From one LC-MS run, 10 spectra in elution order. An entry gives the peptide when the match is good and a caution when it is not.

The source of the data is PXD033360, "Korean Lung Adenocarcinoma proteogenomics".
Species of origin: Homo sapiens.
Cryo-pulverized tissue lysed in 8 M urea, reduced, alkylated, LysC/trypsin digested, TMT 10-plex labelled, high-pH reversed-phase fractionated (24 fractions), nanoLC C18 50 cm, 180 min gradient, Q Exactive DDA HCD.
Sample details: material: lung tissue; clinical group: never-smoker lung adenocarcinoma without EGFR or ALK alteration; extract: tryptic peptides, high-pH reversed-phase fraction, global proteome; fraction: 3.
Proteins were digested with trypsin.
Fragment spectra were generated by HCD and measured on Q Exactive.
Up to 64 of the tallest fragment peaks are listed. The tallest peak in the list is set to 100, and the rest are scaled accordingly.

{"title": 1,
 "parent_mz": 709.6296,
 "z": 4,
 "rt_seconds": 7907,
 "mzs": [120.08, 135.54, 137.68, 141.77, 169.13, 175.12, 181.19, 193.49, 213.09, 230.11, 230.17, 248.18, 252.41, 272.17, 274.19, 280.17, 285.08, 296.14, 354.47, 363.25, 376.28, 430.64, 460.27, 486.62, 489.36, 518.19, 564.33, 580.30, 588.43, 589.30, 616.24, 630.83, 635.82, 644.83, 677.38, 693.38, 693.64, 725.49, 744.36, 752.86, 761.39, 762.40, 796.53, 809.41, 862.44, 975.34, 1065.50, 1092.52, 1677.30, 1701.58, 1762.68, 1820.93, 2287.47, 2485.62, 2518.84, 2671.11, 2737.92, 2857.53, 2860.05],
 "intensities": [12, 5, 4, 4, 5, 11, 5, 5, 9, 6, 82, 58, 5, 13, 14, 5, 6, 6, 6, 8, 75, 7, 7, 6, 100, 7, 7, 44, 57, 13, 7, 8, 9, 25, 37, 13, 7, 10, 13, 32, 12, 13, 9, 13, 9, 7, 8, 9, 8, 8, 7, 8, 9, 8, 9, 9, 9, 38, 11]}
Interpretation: [+229.1629]-TEETATEM[+15.9949]LTSELQTQAHVIK[+229.1629] picked at isotope +1
Chance of being right: 90%
Modified residues: a TMT 6/10/11-plex tag on the N-terminus, oxidation on M8 and a TMT 6/10/11-plex tag on K21 | Share of listed intensity explained: 42% | Backbone bonds with an ion: 9 of 20 | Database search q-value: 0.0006 | Taxon: Homo sapiens | Neutral mass: 2834.489 Da (M+1 peak)
Labelled peaks:
m/z 489.36: y2
m/z 230.17: whole tag
m/z 376.28: y1
m/z 588.43: y3
m/z 589.30: b3
m/z 693.38: precursor-CH4SO⁴⁺
m/z 761.39: b5
m/z 725.49: y4
m/z 796.53: y5
m/z 862.44: b6
m/z 363.25: y4²⁺
m/z 460.27: b2
m/z 693.64: precursor-CH4SO⁴⁺+i

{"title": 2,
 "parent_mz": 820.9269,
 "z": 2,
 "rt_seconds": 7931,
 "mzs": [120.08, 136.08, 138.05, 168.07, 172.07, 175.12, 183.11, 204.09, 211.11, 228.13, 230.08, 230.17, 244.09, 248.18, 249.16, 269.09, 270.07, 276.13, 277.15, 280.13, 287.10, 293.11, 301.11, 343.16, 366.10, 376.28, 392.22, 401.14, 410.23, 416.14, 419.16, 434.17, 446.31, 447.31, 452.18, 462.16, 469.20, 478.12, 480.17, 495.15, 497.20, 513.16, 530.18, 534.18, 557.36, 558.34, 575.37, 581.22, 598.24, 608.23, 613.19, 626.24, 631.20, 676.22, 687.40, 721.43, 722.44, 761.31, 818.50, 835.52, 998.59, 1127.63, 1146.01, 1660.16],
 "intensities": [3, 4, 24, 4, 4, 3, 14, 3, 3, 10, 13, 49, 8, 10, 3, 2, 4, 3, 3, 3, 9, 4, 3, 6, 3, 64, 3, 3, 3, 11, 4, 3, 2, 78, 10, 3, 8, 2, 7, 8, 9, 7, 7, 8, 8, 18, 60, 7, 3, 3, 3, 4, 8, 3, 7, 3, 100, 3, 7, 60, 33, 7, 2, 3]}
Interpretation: LNDGNEYLFQAK[+229.1629]
Chance of being right: 99%
Modified residues: a TMT 6/10/11-plex tag on K12 | Precursor mass error: -1.0 ppm | Share of listed intensity explained: 76% | Backbone bonds with an ion: 9 of 11 | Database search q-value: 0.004 | Taxon: Homo sapiens | Neutral mass: 1639.839 Da
Labelled peaks:
m/z 722.44: y4
m/z 447.31: y2
m/z 376.28: y1
m/z 835.52: y5
m/z 575.37: y3
m/z 230.17: whole tag
m/z 998.59: y6
m/z 558.34: y3-NH3
m/z 230.08: int. ND
m/z 416.14: int. DGNE
m/z 228.13: b2
m/z 497.20: b5-NH3
m/z 287.10: int. NDG
m/z 244.09: int. NE
m/z 557.36: y3-H2O
m/z 818.50: y5-NH3
m/z 1127.63: y7
m/z 343.16: b3
m/z 136.08: Imm-Y
m/z 626.24: b6-NH3
m/z 293.11: int. EY
m/z 172.07: int. GN
m/z 401.14: int. NDGN
m/z 120.08: Imm-F
m/z 211.11: b2-NH3
m/z 277.15: int. YL
m/z 249.16: int. YL-CO
m/z 276.13: int. FQ
m/z 301.11: int. GNE

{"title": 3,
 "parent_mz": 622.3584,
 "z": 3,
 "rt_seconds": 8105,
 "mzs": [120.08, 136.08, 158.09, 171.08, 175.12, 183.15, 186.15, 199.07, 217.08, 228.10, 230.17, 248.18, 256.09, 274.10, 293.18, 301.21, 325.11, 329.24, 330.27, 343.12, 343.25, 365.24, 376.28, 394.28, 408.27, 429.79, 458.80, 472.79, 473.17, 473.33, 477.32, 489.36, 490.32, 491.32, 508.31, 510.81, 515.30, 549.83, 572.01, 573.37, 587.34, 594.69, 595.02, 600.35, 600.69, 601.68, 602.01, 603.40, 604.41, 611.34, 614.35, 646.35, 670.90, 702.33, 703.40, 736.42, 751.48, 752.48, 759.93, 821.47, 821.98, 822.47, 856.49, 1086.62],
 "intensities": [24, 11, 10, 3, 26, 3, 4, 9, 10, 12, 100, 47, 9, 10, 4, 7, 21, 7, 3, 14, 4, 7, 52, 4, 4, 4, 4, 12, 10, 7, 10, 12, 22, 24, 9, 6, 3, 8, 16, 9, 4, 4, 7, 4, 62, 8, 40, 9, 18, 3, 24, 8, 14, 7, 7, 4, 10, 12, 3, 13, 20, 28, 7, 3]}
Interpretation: [+229.1629]-VK[+229.1629]EEAM[+15.9949]EILTAR picked at isotope +1
Chance of being right: 65%
Close rivals: none of these [35%]
Neutral mass: 1864.053 Da (M+1 peak)
Labelled peaks:
m/z 230.17: whole tag
m/z 600.69: precursor-CH4SO³⁺
m/z 175.12: y1
m/z 472.79: b4²⁺
m/z 158.09: y1-NH3
m/z 508.31: b5²⁺
m/z 573.37: y5
m/z 646.35: b7²⁺
m/z 856.49: y8-CH4SO
m/z 329.24: b1
m/z 408.27: b3²⁺

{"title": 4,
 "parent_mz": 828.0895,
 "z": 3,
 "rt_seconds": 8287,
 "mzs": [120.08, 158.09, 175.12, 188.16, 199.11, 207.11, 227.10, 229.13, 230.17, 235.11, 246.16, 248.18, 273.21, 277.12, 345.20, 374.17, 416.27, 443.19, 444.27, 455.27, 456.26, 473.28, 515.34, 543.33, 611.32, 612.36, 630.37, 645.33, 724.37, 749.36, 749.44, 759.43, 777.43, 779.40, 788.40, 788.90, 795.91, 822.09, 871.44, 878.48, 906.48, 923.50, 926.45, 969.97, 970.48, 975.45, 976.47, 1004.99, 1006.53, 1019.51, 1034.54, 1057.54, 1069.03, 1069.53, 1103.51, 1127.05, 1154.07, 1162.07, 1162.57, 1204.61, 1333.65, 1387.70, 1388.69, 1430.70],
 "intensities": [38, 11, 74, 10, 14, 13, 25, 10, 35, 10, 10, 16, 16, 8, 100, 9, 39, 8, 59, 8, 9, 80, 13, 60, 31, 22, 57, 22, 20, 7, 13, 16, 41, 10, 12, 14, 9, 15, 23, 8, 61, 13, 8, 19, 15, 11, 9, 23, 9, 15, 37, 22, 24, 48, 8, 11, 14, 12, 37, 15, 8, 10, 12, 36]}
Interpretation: [+229.1629]-DVVSFEQPEFSVSRGDQVAR picked at isotope +1
Chance of being right: 99%
Modified residues: a TMT 6/10/11-plex tag on the N-terminus | Share of listed intensity explained: 86% | Backbone bonds with an ion: 13 of 19 | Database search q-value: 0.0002 | Taxon: Homo sapiens | Neutral mass: 2481.247 Da (M+1 peak)
Labelled peaks:
m/z 345.20: b1
m/z 473.28: y4
m/z 175.12: y1
m/z 906.48: b6
m/z 543.33: b3
m/z 444.27: b2
m/z 630.37: b4
m/z 1069.53: b17²⁺+i
m/z 777.43: b5
m/z 416.27: a2
m/z 120.08: Imm-F
m/z 1034.54: b7
m/z 1430.70: y13-NH3
m/z 230.17: whole tag
m/z 611.32: y11²⁺
m/z 227.10: int. PE
m/z 1069.03: b17²⁺
m/z 871.44: y8-NH3
m/z 1004.99: b16²⁺
m/z 645.33: y6
m/z 1057.54: y10-NH3
m/z 612.36: b4-H2O
m/z 724.37: y13²⁺
m/z 969.97: y17²⁺
m/z 759.43: b5-H2O
m/z 1204.61: y11-NH3
m/z 1019.51: y18²⁺
m/z 822.09: precursor-NH3³⁺
m/z 788.90: y14²⁺+i
m/z 1154.07: b19²⁺
m/z 199.11: int. PE-CO
m/z 207.11: int. SF-CO
m/z 515.34: a3
m/z 749.44: a5
m/z 788.40: y14²⁺
m/z 158.09: y1-NH3
m/z 235.11: int. SF
m/z 246.16: y2
m/z 229.13: y2-NH3
m/z 779.40: y14-H2O²⁺
m/z 456.26: y4-NH3
m/z 1006.53: a7
m/z 374.17: int. PEF
m/z 878.48: a6
m/z 926.45: y16²⁺
m/z 277.12: int. FE
m/z 1333.65: y12-NH3
m/z 455.27: y4-H2O

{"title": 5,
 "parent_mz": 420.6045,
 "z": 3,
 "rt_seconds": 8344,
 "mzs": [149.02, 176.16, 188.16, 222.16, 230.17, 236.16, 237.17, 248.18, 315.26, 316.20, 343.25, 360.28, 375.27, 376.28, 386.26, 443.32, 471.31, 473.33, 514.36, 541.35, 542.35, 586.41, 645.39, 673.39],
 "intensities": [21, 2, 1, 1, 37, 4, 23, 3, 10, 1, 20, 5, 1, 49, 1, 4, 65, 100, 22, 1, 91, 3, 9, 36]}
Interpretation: [+229.1629]-IQAMIPK[+229.1629] picked at isotope +1
Chance of being right: 99%
Modified residues: a TMT 6/10/11-plex tag on the N-terminus and a TMT 6/10/11-plex tag on K7 | Share of listed intensity explained: 92% | Backbone bonds with an ion: 6 of 6 | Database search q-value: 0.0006 | Taxon: Homo sapiens | Neutral mass: 1258.792 Da (M+1 peak)
Labelled peaks:
m/z 473.33: y2
m/z 542.35: b3
m/z 471.31: b2
m/z 376.28: y1
m/z 230.17: whole tag
m/z 673.39: b4
m/z 237.17: y2²⁺
m/z 514.36: a3
m/z 343.25: b1
m/z 315.26: a1
m/z 645.39: a4
m/z 443.32: a2
m/z 586.41: y3

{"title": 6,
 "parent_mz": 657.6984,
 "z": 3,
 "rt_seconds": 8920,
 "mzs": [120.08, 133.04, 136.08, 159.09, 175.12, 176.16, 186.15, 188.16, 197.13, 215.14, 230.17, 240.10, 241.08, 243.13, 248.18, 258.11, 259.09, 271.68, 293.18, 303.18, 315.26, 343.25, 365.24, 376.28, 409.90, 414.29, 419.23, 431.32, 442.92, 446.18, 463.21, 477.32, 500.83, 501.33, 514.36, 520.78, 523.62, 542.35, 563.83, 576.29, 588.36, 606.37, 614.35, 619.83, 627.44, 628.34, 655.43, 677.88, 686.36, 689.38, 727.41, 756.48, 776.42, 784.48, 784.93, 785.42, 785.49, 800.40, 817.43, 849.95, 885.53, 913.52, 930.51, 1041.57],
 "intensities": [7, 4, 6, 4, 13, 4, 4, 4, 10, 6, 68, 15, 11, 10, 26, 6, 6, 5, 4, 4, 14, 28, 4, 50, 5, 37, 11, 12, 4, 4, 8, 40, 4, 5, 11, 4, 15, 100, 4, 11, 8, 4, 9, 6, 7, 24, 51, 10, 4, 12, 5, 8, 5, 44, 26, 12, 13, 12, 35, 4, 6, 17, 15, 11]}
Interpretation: [+229.1629]-IAQLEEQLD[-18.0106]NETK[+229.1629]
Chance of being right: 85%
Close rivals: none of these [15%]
Modified residues: a TMT 6/10/11-plex tag on the N-terminus, dehydration on D9 and a TMT 6/10/11-plex tag on K13 | Precursor mass error: +0.4 ppm | Share of listed intensity explained: 67% | Backbone bonds with an ion: 11 of 12 | Taxon: Homo sapiens | Neutral mass: 1970.073 Da
Labelled peaks:
m/z 542.35: b3
m/z 230.17: whole tag
m/z 655.43: b4
m/z 376.28: y1
m/z 784.48: b5
m/z 477.32: y2
m/z 414.29: b2
m/z 817.43: y5
m/z 343.25: b1
m/z 913.52: b6
m/z 930.51: y6
m/z 240.10: int. EQ-H2O
m/z 315.26: a1
m/z 800.40: y5-NH3
m/z 514.36: a3
m/z 241.08: int. EE-H2O
m/z 1041.57: b7
m/z 243.13: int. LE
m/z 588.36: y3-H2O
m/z 756.48: a5
m/z 627.44: a4
m/z 885.53: a6
m/z 258.11: int. EQ
m/z 215.14: int. LE-CO
m/z 259.09: int. EE
m/z 606.37: y3
m/z 520.78: y7-H2O²⁺

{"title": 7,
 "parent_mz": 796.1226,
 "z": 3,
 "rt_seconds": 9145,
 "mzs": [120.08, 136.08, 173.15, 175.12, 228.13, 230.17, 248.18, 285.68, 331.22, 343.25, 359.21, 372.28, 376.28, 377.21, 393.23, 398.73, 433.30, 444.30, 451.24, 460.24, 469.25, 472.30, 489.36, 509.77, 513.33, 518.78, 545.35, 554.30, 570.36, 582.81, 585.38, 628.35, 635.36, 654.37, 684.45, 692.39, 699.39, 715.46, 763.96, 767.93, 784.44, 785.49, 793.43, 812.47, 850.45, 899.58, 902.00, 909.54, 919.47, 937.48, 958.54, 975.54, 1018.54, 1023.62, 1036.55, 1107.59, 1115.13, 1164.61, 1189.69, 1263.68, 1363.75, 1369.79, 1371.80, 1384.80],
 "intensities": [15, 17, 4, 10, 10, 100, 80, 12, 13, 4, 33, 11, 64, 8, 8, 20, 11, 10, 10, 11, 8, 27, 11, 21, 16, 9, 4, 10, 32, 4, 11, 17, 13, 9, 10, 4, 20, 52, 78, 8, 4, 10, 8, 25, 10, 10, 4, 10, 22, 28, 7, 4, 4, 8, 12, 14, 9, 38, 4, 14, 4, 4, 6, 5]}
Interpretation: [+229.1629]-YLEGTGSVAGVVLLPEGHK[+229.1629] picked at isotope +2
Chance of being right: 99%
Modified residues: a TMT 6/10/11-plex tag on the N-terminus and a TMT 6/10/11-plex tag on K19 | Share of listed intensity explained: 42% | Backbone bonds with an ion: 15 of 18 | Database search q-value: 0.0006 | Taxon: Homo sapiens | Neutral mass: 2385.346 Da (M+2 peak)
Labelled peaks:
m/z 230.17: whole tag
m/z 376.28: y1
m/z 1164.61: b10
m/z 570.36: y3
m/z 937.48: b7
m/z 919.47: b7-H2O
m/z 398.73: y5²⁺
m/z 136.08: Imm-Y
m/z 513.33: y2
m/z 1263.68: b11
m/z 1107.59: b9
m/z 635.36: b3
m/z 285.68: y3²⁺
m/z 1036.55: b8
m/z 850.45: b6
m/z 909.54: y6
m/z 228.13: int. VAG
m/z 393.23: b1
m/z 793.43: b5
m/z 692.39: b4
m/z 1018.54: b8-H2O

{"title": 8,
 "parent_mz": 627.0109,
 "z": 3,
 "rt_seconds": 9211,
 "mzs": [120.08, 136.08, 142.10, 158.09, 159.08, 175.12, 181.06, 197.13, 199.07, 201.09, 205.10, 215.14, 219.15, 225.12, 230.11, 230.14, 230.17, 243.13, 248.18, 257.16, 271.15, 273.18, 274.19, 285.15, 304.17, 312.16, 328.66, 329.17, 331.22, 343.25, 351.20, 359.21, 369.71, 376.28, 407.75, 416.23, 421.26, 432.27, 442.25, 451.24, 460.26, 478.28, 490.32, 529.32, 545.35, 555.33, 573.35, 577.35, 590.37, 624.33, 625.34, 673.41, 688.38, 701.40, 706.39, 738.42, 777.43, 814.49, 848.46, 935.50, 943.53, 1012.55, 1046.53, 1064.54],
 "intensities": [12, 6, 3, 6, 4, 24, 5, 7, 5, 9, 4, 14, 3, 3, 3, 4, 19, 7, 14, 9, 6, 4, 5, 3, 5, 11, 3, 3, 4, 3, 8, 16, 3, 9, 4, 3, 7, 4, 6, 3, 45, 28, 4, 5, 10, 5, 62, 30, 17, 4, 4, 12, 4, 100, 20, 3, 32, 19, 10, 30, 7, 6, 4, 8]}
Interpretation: [+229.1629]-ETLQLESAAEVGFVR picked at isotope +1
Chance of being right: 99%
Modified residues: a TMT 6/10/11-plex tag on the N-terminus | Share of listed intensity explained: 81% | Backbone bonds with an ion: 14 of 14 | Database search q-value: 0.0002 | Taxon: Homo sapiens | Neutral mass: 1878.011 Da (M+1 peak)
Labelled peaks:
m/z 701.40: b4
m/z 573.35: b3
m/z 460.26: b2
m/z 777.43: y7
m/z 577.35: y5
m/z 935.50: y9
m/z 478.28: y4
m/z 175.12: y1
m/z 706.39: y6
m/z 814.49: b5
m/z 230.17: whole tag
m/z 359.21: b1
m/z 215.14: int. TL
m/z 673.41: a4
m/z 120.08: Imm-F
m/z 545.35: a3
m/z 848.46: y8
m/z 257.16: y2-NH3
m/z 201.09: int. AE
m/z 1064.54: y10
m/z 197.13: int. TL-H2O
m/z 243.13: int. LE
m/z 943.53: b6
m/z 421.26: y3
m/z 158.09: y1-NH3
m/z 442.25: b2-H2O
m/z 1012.55: b7-H2O
m/z 274.19: y2
m/z 304.17: int. VGF
m/z 555.33: b3-H2O
m/z 159.08: int. SA
m/z 331.22: a1
m/z 1046.53: y10-H2O
m/z 688.38: y6-H2O
m/z 205.10: int. GF
m/z 432.27: a2
m/z 225.12: int. LE-H2O
m/z 230.11: int. SAA

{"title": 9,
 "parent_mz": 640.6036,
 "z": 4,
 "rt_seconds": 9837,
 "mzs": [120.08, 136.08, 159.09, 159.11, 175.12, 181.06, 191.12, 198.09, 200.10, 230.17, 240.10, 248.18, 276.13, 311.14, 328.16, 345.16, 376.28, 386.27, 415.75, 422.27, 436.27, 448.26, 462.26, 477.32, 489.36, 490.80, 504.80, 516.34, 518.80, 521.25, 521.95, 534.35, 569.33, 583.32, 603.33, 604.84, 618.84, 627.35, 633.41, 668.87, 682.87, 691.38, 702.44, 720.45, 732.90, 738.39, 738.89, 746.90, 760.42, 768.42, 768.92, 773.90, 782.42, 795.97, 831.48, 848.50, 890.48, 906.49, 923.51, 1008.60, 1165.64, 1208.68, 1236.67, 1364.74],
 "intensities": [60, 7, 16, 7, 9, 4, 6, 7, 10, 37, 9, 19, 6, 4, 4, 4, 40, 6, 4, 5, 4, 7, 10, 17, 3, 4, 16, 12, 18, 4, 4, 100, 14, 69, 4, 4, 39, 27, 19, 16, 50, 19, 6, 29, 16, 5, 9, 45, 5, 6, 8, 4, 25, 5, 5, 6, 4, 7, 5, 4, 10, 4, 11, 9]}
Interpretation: [+229.1629]-RWFGFLEAQQAFQSVGTK[+229.1629] picked at isotope +1
Chance of being right: 99%
Modified residues: a TMT 6/10/11-plex tag on the N-terminus and a TMT 6/10/11-plex tag on K18 | Share of listed intensity explained: 73% | Backbone bonds with an ion: 14 of 17 | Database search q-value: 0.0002 | Taxon: Homo sapiens | Neutral mass: 2558.385 Da (M+1 peak)
Labelled peaks:
m/z 534.35: y3
m/z 583.32: b7²⁺
m/z 120.08: Imm-F
m/z 682.87: b9²⁺
m/z 746.90: b10²⁺
m/z 376.28: y1
m/z 618.84: b8²⁺
m/z 230.17: whole tag
m/z 720.45: y5
m/z 782.42: b11²⁺
m/z 633.41: y4
m/z 518.80: b6²⁺
m/z 477.32: y2
m/z 159.09: Imm-W
m/z 516.34: y3-H2O
m/z 1236.67: b8
m/z 1165.64: b7
m/z 200.10: int. AQ
m/z 462.26: b5²⁺
m/z 738.89: b10-NH3²⁺+i
m/z 1364.74: b9
m/z 906.49: b5-NH3
m/z 848.50: y6
m/z 386.27: b1
m/z 702.44: y5-H2O
m/z 276.13: int. FQ
m/z 831.48: y6-NH3
m/z 923.51: b5
m/z 738.39: b10-NH3²⁺
m/z 328.16: int. AQQ
m/z 773.90: b11-NH3²⁺
m/z 1208.68: a8
m/z 415.75: y6-H2O²⁺

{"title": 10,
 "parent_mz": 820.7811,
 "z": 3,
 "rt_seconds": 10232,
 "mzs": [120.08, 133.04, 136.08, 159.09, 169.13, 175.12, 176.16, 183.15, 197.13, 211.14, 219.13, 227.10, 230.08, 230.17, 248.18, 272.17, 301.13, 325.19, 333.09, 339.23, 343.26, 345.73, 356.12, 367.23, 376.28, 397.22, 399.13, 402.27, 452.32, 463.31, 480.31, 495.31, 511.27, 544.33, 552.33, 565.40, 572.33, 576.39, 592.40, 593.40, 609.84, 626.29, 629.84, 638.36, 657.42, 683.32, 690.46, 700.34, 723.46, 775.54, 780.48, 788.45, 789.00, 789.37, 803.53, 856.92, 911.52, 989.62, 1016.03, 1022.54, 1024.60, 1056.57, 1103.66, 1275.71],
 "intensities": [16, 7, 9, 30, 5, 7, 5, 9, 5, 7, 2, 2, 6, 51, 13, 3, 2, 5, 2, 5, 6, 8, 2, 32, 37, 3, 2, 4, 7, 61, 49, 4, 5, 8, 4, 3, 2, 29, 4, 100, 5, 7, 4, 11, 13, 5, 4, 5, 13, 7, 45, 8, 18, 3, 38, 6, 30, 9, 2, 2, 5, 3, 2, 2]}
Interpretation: [+229.1629]-HLLPLWNDGC[+57.0215]IMGFISK[+229.1629] picked at isotope +1
Chance of being right: 99%
Modified residues: a TMT 6/10/11-plex tag on the N-terminus, carbamidomethylation on C10 and a TMT 6/10/11-plex tag on K17 | Share of listed intensity explained: 82% | Backbone bonds with an ion: 16 of 16 | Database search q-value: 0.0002 | Taxon: Homo sapiens | Neutral mass: 2459.321 Da (M+1 peak)
Labelled peaks:
m/z 593.40: b3
m/z 463.31: y2
m/z 230.17: whole tag
m/z 480.31: b2
m/z 780.48: y5
m/z 803.53: b5
m/z 376.28: y1
m/z 367.23: b1
m/z 159.09: Imm-W
m/z 911.52: y6
m/z 576.39: y3
m/z 120.08: Imm-F
m/z 723.46: y4
m/z 638.36: b9²⁺
m/z 989.62: b6
m/z 183.15: int. LP-CO
m/z 345.73: b4²⁺
m/z 626.29: int. PLWND
m/z 133.04: Imm-C(cam)
m/z 452.32: a2
m/z 211.14: int. LP
m/z 775.54: a5
m/z 230.08: int. ND
m/z 683.32: int. PLWNDG
m/z 1024.60: y7
m/z 339.23: a1
m/z 511.27: int. PLWN
m/z 609.84: b8²⁺
m/z 495.31: b6²⁺
m/z 629.84: b9-NH3²⁺
m/z 552.33: b7²⁺
m/z 402.27: b5²⁺
m/z 690.46: b4
m/z 397.22: int. PLW
m/z 565.40: a3
m/z 1275.71: b9
m/z 333.09: int. DGC[+57.0215]
m/z 1103.66: b7
m/z 301.13: int. WN